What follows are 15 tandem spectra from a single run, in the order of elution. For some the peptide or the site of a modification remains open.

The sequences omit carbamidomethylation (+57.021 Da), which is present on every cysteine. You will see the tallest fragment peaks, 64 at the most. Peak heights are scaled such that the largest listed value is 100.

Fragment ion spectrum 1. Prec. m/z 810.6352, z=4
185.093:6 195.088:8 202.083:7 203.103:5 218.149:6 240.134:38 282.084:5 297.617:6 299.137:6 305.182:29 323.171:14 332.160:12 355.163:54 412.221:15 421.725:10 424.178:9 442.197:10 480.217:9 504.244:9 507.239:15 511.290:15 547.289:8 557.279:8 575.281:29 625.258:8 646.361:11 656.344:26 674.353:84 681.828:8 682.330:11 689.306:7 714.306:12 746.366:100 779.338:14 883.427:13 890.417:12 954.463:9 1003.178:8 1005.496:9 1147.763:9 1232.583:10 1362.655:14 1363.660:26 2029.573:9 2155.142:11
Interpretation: YPAATAVPAADSSNAATTTNPSSHAHPAASDSAK at M+2
Confidence in the match: fairly confident
Explained intensity: 71% | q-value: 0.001 | Neutral mass: 3238.512 Da (M+2 peak) | Residues the ladder does not order: Y1-A3, A4-T5, P8-A16, T17-N20, P21-H24, P27-A29, S30-D31, A33-K34
Fragment ions:
mz,ion
746.366,y(8)
674.353,b(7)
355.163,internal PAAD
240.134,internal PAA
305.182,y(3)
575.281,b(6)
656.344,b(7)-H2O
507.239,y(5)
412.221,internal PAATA
511.290,internal PAATAV
883.427,y(9)
890.417,y(18)++
332.160,b(3)
682.330,y(14)++ M+1
504.244,b(5)
480.217,internal PSSHA
954.463,y(10)
681.828,y(14)++
547.289,a(6)
202.083,internal SN
299.137,internal NPS
185.093,internal PS
218.149,y(2)
203.103,internal TT

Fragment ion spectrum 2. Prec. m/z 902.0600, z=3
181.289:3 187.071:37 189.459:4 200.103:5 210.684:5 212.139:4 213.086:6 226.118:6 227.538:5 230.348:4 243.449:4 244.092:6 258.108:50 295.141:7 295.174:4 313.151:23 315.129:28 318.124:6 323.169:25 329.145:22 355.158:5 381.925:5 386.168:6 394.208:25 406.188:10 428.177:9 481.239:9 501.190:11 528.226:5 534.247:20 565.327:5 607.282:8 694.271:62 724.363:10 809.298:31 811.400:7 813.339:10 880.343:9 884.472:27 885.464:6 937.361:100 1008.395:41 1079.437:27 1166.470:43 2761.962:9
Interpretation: DAAAGDPTNPPQASSGVSAAGADCGAACR at M+2
Confidence in the match: confident
Explained intensity: 84% | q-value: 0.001 | Neutral mass: 2703.158 Da (M+2 peak) | Residues the ladder does not order: D1-A2, P7-N9, P10-V17, G25-A26, A27-R29
Fragment ions:
mz,ion
937.361,y(9)
694.271,y(6)
258.108,b(3)
1166.470,y(12)
1008.395,y(10)
187.071,b(2)
809.298,y(7)
315.129,internal AAGD
1079.437,y(11)
323.169,internal PPQ
394.208,internal PPQA
313.151,internal PTN
329.145,b(4)
534.247,y(5)
501.190,b(6)
813.339,b(9)
406.188,y(3)
481.239,internal PPQAS
880.343,y(8)
428.177,internal DPTN
295.141,internal PTN-H2O
244.092,internal AGD
226.118,internal PQ
386.168,b(5)
213.086,internal DP
318.124,y(2)-NH3
200.103,internal QA

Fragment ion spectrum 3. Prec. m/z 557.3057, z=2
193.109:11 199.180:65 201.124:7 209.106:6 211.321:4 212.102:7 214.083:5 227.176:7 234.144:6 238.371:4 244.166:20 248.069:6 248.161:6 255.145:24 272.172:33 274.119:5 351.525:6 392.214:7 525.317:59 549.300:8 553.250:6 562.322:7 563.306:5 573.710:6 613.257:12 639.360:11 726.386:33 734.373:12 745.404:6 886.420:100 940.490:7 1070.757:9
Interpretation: LICSNPGVPR at M+1
Confidence in the match: fairly confident
Explained intensity: 67% | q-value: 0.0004 | Neutral mass: 1112.597 Da (M+1 peak) | Residues the ladder does not order: P6-V8, P9-R10
Fragment ions:
mz,ion
886.420,y(8)
199.180,a(2)
525.317,y(5)
272.172,y(2)
726.386,y(7)
255.145,y(2)-NH3
639.360,y(6)
227.176,b(2)
212.102,internal NP
248.069,internal CS

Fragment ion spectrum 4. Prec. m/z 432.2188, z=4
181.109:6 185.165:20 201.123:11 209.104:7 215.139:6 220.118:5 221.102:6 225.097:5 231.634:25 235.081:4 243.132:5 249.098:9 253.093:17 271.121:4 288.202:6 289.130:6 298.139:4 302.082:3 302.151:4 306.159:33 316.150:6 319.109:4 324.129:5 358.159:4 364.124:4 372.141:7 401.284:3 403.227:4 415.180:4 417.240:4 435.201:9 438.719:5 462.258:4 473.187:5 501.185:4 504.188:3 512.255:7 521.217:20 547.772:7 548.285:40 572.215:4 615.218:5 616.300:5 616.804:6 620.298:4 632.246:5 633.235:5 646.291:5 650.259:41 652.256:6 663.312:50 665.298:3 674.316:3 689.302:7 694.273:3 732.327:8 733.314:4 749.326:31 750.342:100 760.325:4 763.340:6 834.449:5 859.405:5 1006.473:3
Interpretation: LQHDHAFGIEDMRR at M+1
Confidence in the match: leaning
Neutral mass: 1724.846 Da (M+1 peak)
Fragment ions:
mz,ion
231.634,y(3)++
689.302,y(5)-NH3
547.772,y(9)++
512.255,y(8)++
316.150,b(5)++
616.804,y(10)++ M+1
859.405,y(7)-NH3
438.719,y(7)++
616.300,y(10)++
462.258,y(3)
1006.473,y(8)-NH3
665.298,y(11)-NH3++

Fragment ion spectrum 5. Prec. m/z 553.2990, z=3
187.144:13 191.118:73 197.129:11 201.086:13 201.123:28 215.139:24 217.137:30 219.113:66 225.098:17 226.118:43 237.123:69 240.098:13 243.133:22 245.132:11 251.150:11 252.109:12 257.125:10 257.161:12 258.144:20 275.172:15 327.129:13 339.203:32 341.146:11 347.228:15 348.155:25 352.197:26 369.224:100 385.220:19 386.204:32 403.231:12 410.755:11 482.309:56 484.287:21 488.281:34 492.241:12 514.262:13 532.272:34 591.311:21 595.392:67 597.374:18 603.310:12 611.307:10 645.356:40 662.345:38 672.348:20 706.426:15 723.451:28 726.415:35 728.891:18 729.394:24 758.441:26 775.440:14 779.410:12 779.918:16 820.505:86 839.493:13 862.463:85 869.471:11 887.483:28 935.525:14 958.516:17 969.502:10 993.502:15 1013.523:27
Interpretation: VTLSSRPAEIDALER at M+1
Confidence in the match: doubtful
Neutral mass: 1656.875 Da (M+1 peak)
Fragment ions:
mz,ion
488.281,y(4)
201.123,b(2)
1013.523,y(9)
729.394,y(13)++ M+1
672.348,y(12)++
728.891,y(13)++
779.918,y(14)++ M+1
779.410,y(14)++
603.310,y(5)

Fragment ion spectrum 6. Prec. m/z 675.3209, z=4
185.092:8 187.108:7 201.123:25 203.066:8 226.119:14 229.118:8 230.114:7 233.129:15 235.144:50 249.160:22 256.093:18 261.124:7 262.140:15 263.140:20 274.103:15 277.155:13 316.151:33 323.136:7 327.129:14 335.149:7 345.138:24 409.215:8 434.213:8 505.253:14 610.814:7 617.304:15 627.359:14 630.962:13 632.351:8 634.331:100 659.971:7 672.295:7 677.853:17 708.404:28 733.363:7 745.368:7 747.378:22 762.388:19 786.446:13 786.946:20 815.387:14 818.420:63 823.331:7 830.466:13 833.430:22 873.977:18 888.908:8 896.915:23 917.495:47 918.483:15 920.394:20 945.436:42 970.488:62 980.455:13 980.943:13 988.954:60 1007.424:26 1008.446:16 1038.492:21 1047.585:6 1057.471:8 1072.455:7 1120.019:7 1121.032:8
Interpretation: AASDLYVSPYCDRLDHAQPQAYR at M+2
Confidence in the match: confident
Explained intensity: 45% | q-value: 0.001 | Neutral mass: 2697.254 Da (M+2 peak) | Residues the ladder does not order: A1-S3, C11-D12, R13-D15, P19-Q20, A21-R23
Fragment ions:
mz,ion
634.331,y(5)
970.488,y(8)
988.954,y(16)++
945.436,y(15)++
316.151,internal SDL
345.138,b(4)
896.915,y(14)++
833.430,y(7)
1038.492,y(17)++
762.388,y(6)
256.093,internal ASD-H2O
677.853,y(11)++
274.103,internal ASD
617.304,y(5)-NH3
815.387,y(13)++
327.129,b(4)-H2O
980.455,y(16)-NH3++
434.213,internal HAQP
409.215,y(3)
1120.019,y(18)++
745.368,y(6)-NH3
230.114,b(3)

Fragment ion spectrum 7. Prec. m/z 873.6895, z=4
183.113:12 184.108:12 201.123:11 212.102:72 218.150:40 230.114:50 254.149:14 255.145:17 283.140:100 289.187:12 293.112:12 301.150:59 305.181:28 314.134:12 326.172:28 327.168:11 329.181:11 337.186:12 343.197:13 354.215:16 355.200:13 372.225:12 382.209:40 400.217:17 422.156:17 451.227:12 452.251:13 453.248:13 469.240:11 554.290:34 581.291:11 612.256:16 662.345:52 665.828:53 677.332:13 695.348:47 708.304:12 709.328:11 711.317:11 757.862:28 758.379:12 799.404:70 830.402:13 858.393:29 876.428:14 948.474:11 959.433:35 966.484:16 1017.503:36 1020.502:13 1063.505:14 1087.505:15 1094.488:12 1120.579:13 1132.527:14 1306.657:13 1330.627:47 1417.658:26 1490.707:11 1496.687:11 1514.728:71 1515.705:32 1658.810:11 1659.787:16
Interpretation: AGTAVATVGGTAVTHAPLDAAGSPSPTDAFHGGSTAAAK at M+1
Confidence in the match: fairly confident
Explained intensity: 66% | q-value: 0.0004 | Neutral mass: 3490.729 Da (M+1 peak) | Residues the ladder does not order: A1-T3, A6-A16, P17-A21, G22-S23, P26-T27, A29-F30, G32-S34, T35-A36, A38-K39
Fragment ions:
mz,ion
283.140,b(4)-H2O
212.102,b(3)-H2O
1514.728,y(16)
799.404,y(9)
301.150,b(4)
665.828,y(14)++
662.345,y(8)
230.114,b(3)
1330.627,y(14)
382.209,b(5)-H2O
218.150,y(2)
1017.503,y(11)
554.290,b(7)-H2O
1515.705,b(34)++
757.862,y(16)++
326.172,internal PLD
1417.658,y(15)
400.217,b(5)
1063.505,y(23)++
1132.527,y(12)
343.197,y(4)-NH3
453.248,b(6)-H2O
1120.579,b(26)-H2O++
289.187,y(3)
314.134,internal PTD
372.225,a(5)
329.181,internal GTAV
709.328,y(15)++
1658.810,y(18)
1496.687,y(16)-H2O
201.123,y(2)-NH3

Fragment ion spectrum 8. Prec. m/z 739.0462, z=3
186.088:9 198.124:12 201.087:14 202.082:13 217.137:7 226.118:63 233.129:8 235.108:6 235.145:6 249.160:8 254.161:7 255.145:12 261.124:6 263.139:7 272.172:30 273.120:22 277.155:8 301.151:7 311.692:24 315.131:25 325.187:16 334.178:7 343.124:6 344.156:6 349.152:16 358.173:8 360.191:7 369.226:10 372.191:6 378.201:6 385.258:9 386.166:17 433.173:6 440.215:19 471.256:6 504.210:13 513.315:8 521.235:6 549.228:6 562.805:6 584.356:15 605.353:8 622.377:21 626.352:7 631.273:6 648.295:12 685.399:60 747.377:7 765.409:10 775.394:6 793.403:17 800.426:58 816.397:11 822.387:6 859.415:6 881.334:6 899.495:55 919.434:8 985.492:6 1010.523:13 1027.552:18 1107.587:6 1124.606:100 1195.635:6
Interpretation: AENAYVVSNAAPQVDTAQIPR at M+1
Confidence in the match: confident
Explained intensity: 78% | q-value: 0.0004 | Neutral mass: 2214.117 Da (M+1 peak) | Residues the ladder does not order: A1-E2, S8-A10, P20-R21
Fragment ions:
mz,ion
1124.606,y(10)
226.118,internal PQ
685.399,y(6)
800.426,y(7)
899.495,y(8)
272.172,y(2)
315.131,b(3)
273.120,internal SNA
440.215,internal PQVD
1027.552,y(9)
386.166,b(4)
349.152,internal NAY
325.187,internal PQV
584.356,y(5)
201.087,b(2)
202.082,internal SN
1010.523,y(9)-NH3
255.145,y(2)-NH3
648.295,b(6)
198.124,internal PQ-CO
816.397,b(8)-H2O
385.258,y(3)
186.088,internal NA
513.315,y(4)
358.173,a(4)
301.151,internal VSN
334.178,internal AYV
747.377,b(7)
263.139,internal YV
254.161,y(2)-H2O
344.156,internal SNAA
562.805,y(10)++
1195.635,y(11)
521.235,a(5)
1107.587,y(10)-NH3
631.273,b(6)-NH3
372.191,internal VSNA
549.228,b(5)
235.145,internal YV-CO
775.394,y(15)-NH3++
235.108,internal AY

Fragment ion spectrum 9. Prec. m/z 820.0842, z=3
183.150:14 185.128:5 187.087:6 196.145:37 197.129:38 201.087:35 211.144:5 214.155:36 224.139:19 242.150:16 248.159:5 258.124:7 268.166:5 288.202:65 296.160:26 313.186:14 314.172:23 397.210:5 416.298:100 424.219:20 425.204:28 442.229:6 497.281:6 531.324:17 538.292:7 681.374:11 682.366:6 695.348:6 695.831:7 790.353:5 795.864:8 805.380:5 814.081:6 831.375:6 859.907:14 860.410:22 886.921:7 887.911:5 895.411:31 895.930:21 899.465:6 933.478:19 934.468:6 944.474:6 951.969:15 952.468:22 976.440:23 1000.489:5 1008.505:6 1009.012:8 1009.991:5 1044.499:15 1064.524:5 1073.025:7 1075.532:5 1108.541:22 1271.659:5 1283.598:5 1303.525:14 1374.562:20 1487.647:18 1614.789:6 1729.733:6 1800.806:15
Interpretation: QLAELLAAEEGQRDWTDDIRK at M+1
Confidence in the match: confident
Explained intensity: 53% | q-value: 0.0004 | Neutral mass: 2457.231 Da (M+1 peak) | Residues the ladder does not order: Q1-L2, L6-A7, A8-E10, G11-D14, W15-D17, I19-K21
Fragment ions:
mz,ion
416.298,y(3)
214.155,a(2)
201.087,internal AE
425.204,b(4)-NH3
296.160,b(3)-NH3
314.172,internal LAE
1108.541,y(19)++
860.410,y(14)++ M+1
952.468,y(16)++ M+1
424.219,b(4)-H2O
933.478,y(7)
224.139,b(2)-H2O
531.324,y(4)
242.150,b(2)
951.969,y(16)++
313.186,b(3)
859.907,y(14)++
1009.012,y(17)++ M+1
1073.025,y(18)++
538.292,b(5)-NH3
886.921,y(15)-NH3++
442.229,b(4)
695.348,y(11)++
814.081,precursor-NH3+++
1008.505,y(17)++
185.128,internal LA
1064.524,y(18)-NH3++

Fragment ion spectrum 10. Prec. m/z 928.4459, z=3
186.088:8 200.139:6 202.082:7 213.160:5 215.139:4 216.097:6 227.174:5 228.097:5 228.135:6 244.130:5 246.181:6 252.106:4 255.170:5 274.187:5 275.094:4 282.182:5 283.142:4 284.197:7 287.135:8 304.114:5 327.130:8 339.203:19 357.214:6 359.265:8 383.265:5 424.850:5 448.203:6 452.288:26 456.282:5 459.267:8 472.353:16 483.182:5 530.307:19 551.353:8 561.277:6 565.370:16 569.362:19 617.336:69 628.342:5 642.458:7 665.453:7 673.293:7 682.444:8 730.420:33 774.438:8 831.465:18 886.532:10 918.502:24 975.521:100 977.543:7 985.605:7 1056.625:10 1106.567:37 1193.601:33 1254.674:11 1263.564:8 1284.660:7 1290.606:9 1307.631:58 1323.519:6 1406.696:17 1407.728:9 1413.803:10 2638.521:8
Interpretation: SASTDGATNTATANLVNSMGSTISANAVR at M+1
Confidence in the match: leaning
Next best: SASTDGATN[+0.9840]TATANLVNSMGSTISANAVR [doubtful]; SASTDGATNTATAN[+0.9840]LVNSMGSTISANAVR [doubtful]
A deamidated peptide is hard to tell from a heavier isotope of the unmodified one.
Neutral mass: 2782.316 Da (M+1 peak)
Fragment ions (first sequence):
mz,ion
975.521,y(10)
617.336,y(6)
1307.631,y(13)
1106.567,y(11)
1193.601,y(12)
730.420,y(7)
918.502,y(9)
530.307,y(5)
831.465,y(8)
1406.696,y(14)
1290.606,y(13)-NH3
459.267,y(4)
287.135,internal ATN
1263.564,b(14)
186.088,internal AN
202.082,internal NS
200.139,internal NL-CO
216.097,internal TN
228.135,internal NL
213.160,internal LV
228.097,b(3)-H2O
304.114,internal STD
244.130,internal ATA
274.187,y(2)
215.139,internal TI

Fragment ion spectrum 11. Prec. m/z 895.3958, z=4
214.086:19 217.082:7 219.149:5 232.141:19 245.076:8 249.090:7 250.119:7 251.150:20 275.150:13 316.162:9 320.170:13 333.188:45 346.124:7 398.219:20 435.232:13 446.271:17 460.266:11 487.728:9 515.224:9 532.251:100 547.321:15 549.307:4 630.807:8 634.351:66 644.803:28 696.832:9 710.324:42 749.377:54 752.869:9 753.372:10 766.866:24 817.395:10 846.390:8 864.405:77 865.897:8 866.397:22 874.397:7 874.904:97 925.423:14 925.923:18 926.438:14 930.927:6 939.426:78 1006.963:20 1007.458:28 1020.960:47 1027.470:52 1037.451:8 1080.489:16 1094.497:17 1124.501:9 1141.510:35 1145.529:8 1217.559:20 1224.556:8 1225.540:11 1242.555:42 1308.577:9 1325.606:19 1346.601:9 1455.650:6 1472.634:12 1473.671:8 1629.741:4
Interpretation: RYPN[+0.9840]GNRDSVGAMLTDEYFM[+15.9949]TNYDDSTITGR at M+2
Confidence in the match: fairly confident
Explained intensity: 74% | Neutral mass: 3577.554 Da (M+2 peak) | Residues the ladder does not order: R1-Y2, P3-N4, G5-D8, S9-G11, G30-R31
Fragment ions:
mz,ion
532.251,b(4)
874.904,b(16)++
939.426,b(17)++
864.405,y(8)
634.351,y(6)
749.377,y(7)
1027.470,y(9)
1020.960,b(18)++
333.188,y(3)
1242.555,y(11)
710.324,b(13)++
1141.510,y(10)
644.803,b(12)++
766.866,b(14)++
866.397,b(16)-NH3++
1217.559,b(11)
232.141,y(2)
1094.497,b(19)++
446.271,y(4)
547.321,y(5)
320.170,b(2)
1225.540,y(11)-NH3
817.395,b(15)++
515.224,b(4)-NH3
487.728,b(8)++
316.162,y(3)-NH3
1224.556,y(11)-H2O
846.390,y(8)-H2O
245.076,internal DE
865.897,b(16)-H2O++
346.124,internal TDE
249.090,internal M[+15.9949]T
217.082,internal TD

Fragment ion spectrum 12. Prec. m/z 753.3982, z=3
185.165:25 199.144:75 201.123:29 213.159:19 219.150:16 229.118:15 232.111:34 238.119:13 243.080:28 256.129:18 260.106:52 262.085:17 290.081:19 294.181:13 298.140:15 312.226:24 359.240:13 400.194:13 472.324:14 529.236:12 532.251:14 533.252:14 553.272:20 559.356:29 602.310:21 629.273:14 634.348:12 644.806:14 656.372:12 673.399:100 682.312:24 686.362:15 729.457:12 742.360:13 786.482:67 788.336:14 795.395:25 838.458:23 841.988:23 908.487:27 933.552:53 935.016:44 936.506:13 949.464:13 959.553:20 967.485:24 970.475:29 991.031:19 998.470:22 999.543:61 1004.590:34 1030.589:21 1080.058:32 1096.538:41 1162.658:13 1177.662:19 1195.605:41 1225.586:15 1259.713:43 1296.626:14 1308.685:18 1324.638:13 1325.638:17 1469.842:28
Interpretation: VCEGEGRPLPSAAFLNSLALR at M+1
Confidence in the match: confident
Explained intensity: 53% | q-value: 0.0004 | Neutral mass: 2257.173 Da (M+1 peak) | Residues the ladder does not order: V1-C2, G4-E5, G6-R7, P8-L9, S11-A12, A19-R21
Fragment ions:
mz,ion
673.399,y(6)
786.482,y(7)
999.543,y(19)++
933.552,y(8)
260.106,b(2)
935.016,y(18)++
1259.713,y(12)
1004.590,y(9)
232.111,a(2)
559.356,y(5)
970.475,a(9)
201.123,internal SL
1469.842,y(14)
841.988,y(16)++
998.470,b(9)
290.081,internal CE
991.031,y(19)-NH3++
256.129,internal PSA
262.085,internal CE-CO
1325.638,b(13) M+1
472.324,y(4)
788.336,b(7)
1162.658,y(11)
359.240,y(3)
1324.638,b(13)
238.119,internal PSA-H2O
400.194,internal GEGR
656.372,y(6)-NH3

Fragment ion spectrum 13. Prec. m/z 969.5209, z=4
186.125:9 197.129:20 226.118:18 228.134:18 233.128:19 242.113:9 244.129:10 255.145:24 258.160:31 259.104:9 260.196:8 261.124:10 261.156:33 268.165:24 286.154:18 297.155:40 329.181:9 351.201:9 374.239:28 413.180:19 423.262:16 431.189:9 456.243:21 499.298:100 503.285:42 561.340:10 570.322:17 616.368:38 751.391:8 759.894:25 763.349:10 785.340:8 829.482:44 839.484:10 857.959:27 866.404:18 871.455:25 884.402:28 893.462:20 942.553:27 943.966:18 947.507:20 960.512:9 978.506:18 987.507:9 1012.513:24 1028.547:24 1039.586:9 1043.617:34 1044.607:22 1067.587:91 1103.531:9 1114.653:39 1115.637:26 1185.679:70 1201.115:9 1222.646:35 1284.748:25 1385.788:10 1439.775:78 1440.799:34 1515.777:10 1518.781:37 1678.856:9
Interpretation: WVCTHTVKPLPAQPVATSVSGGGSATVAATLNVLELNK at M+1
Confidence in the match: confident
Explained intensity: 59% | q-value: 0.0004 | Neutral mass: 3874.054 Da (M+1 peak) | Residues the ladder does not order: W1-V2, C3-T6, P9-L10, P11-Q13, P14-V15, T17-S18, V19-A25, N32-V33, N37-K38
Fragment ions:
mz,ion
1185.679,y(11)
829.482,y(7)
503.285,y(4)
297.155,internal PAQ
1114.653,y(10)
616.368,y(5)
1518.781,b(13)
1222.646,b(10)
1043.617,y(9)
261.156,y(2)
258.160,a(2)
374.239,y(3)
884.402,b(7)
942.553,y(8)
857.959,b(15)++
1284.748,y(12)
759.894,b(13)++
1012.513,b(8)
1028.547,b(19)-NH3++
268.165,internal PVA
456.243,internal NVLE
893.462,b(16)++
197.129,internal PV
226.118,internal QP
866.404,b(7)-H2O
286.154,b(2)
228.134,internal LN
978.506,b(18)-H2O++
1385.788,y(13)
244.129,y(2)-NH3
1201.115,b(24)-NH3++
259.104,internal SGGG
329.181,internal TLN
987.507,b(18)++
751.391,b(13)-NH3++
785.340,b(6)

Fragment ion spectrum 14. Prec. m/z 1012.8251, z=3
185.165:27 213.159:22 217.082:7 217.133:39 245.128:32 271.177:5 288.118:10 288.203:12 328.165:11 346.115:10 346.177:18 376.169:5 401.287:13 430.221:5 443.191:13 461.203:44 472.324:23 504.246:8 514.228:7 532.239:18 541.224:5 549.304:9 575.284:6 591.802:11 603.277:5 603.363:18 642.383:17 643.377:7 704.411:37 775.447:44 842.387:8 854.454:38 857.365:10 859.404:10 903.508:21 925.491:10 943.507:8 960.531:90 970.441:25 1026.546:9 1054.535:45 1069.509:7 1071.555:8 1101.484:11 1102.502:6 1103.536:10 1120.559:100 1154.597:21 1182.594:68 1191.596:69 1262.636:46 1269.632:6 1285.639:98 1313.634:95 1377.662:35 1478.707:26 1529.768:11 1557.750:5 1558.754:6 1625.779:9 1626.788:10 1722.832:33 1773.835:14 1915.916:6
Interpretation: LVLCRPDAEQMPFTDAACGQATMALLR at M+1
Confidence in the match: confident
Explained intensity: 89% | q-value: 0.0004 | Neutral mass: 3035.453 Da (M+1 peak) | Residues the ladder does not order: L1-V2, L3-D7, L26-R27
Fragment ions:
mz,ion
1120.559,y(10)
1285.639,a(11)
1313.634,b(11)
960.531,y(9)
1191.596,y(11)
1182.594,b(10)
1262.636,y(12)
1054.535,b(9)
461.203,internal PFTD
775.447,y(7)
217.133,internal PF-CO
854.454,b(7)
704.411,y(6)
1377.662,y(13)
1722.832,y(16)
245.128,internal PF
185.165,a(2)
1478.707,y(14)
472.324,y(4)
213.159,b(2)
1154.597,a(10)
903.508,y(8)
532.239,internal PFTDA
346.177,internal PFT
603.363,y(5)
1773.835,b(15)
401.287,y(3)
288.203,y(2)
328.165,internal PFT-H2O
1529.768,a(13)
591.802,b(10)++
288.118,internal TDA
925.491,b(8)
1626.788,y(15) M+1
1103.536,y(10)-NH3
1625.779,y(15)
1026.546,a(9)
943.507,y(9)-NH3
217.082,internal TD
1915.916,b(17)
1558.754,b(13) M+1
430.221,internal LCR
1557.750,b(13)
541.224,internal PDAEQ
271.177,y(2)-NH3
603.277,internal PFTDAA
376.169,internal MPF

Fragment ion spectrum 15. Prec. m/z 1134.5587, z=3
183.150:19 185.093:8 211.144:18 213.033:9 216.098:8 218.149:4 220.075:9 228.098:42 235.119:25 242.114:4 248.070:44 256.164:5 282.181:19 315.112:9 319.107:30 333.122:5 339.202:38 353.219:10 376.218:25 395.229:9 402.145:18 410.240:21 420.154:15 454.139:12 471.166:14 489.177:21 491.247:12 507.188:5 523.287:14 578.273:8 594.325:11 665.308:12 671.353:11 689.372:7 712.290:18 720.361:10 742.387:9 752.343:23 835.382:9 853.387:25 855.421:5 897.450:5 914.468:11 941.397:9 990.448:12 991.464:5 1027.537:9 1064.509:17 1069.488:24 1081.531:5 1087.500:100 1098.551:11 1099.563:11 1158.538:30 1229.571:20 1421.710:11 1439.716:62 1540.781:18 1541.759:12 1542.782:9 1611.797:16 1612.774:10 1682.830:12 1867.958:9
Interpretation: SCATSPSPLQAFNTAALAATPLAAPHTSSSN[+0.9840]GTAK at M+2
Confidence in the match: fairly confident
Explained intensity: 75% | Neutral mass: 3400.654 Da (M+2 peak) | Residues the ladder does not order: S1-C2, P6-L17, A19-T20, P21-L22, G32-T33, A34-K35
Fragment ions:
mz,ion
1087.500,y(11)
1439.716,y(15)
248.070,b(2)
339.202,internal PLQ
1158.538,y(12)
319.107,b(3)
376.218,y(4)
853.387,y(9)
235.119,internal PH
1069.488,y(11)-H2O
752.343,y(8)
410.240,internal PLQA
489.177,b(5)-H2O
1229.571,y(13)
282.181,internal PLA
183.150,internal PL-CO
211.144,internal PL
402.145,b(4)-H2O
1611.797,y(17)
420.154,b(4)
523.287,internal PSPLQ
990.448,y(10)
665.308,y(7)
491.247,y(5)
1682.830,y(18)
671.353,internal PLQAFN
594.325,internal PSPLQA
1421.710,y(15)-H2O
353.219,internal PLAA
720.361,y(15)++
220.075,a(2)
395.229,internal PSPL
835.382,y(9)-H2O
315.112,internal CAT-H2O
216.098,internal NT
185.093,internal SP
578.273,y(6)
507.188,b(5)
333.122,internal CAT
256.164,internal AAL
218.149,y(2)

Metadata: Sample organism: Leishmania mexicana MHOM/GT/2001/U1103. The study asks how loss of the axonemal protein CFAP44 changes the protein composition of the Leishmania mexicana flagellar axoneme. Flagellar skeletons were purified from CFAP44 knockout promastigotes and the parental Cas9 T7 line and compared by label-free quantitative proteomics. Sample conditions: strain: MHOM/GT/2001/U1103 Cas9 T7; material: flagellar skeletons (axonemes) of promastigotes; genotype: parental (Cas9 T7); extract: detergent- and salt-insoluble flagellar skeleton fraction. Digest: trypsin. Fragmentation: HCD; instrument: Q Exactive.